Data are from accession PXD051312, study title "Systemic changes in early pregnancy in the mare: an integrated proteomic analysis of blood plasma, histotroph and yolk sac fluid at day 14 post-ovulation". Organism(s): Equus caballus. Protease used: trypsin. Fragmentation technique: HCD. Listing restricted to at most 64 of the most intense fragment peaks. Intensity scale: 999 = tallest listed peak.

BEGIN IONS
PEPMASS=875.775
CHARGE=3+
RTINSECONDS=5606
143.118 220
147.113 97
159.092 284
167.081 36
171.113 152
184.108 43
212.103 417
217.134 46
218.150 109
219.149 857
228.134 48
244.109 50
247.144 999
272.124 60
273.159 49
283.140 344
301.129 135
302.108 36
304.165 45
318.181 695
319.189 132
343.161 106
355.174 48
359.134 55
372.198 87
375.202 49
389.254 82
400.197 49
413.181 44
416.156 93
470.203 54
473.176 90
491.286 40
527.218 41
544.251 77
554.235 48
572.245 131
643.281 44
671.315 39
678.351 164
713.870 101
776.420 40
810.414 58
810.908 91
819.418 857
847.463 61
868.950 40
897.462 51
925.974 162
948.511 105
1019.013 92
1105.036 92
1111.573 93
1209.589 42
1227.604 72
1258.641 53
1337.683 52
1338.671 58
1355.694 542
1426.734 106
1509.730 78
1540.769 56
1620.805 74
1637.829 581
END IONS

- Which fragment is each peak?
  147.113 = y1 +K, 218.150 = y2 +A, 491.286 = y5 +TAT, 776.420 = y7 +RE, 847.463 = y8 +A, 948.511 = y9 +T, 1111.573 = y10 +Y, 1258.641 = y11 +F, 1355.694 = y12 +P, 678.351 = y12(2+), 1426.734 = y13 +A, 713.870 = y13(2+), 1540.769 = y14 +N, 1637.829 = y15 +P, 819.418 = y15(2+), 868.950 = y16(2+) +V, 897.462 = y17(2+) +G, 925.974 = y18(2+) +G, 1019.013 = y19(2+) +W, 1105.036 = y21(2+) +GD, 247.144 = b2 +FV, 318.181 = b3 +A, 1337.683 = y12-18, 1338.671 = y12-17, 1620.805 = y15-17, 810.414 = y15-18(2+), 810.908 = y15-17(2+), 219.149 = a2, 143.118 = int(VA-28), 171.113 = int(VA), 184.108 = int(PN-28), 212.103 = int(PN), 228.134 = int(AVG), 244.109 = int(WG), 272.124 = int(VGD), 283.140 = int(PNA), 301.129 = int(WGG), 343.161 = int(AVGD), 359.134 = int(GDW), 400.197 = int(WGGV), 416.156 = int(GDWG), 159.092 = W immonium

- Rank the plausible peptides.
  FVAVGDWGGVPNAPFYTARETATAK, 99%

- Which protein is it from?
  Tartrate-resistant acid phosphatase type 5 (ACP5, F6WFF6), residues 28 to 52.

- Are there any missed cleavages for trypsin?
  Uncut after R19; total 1.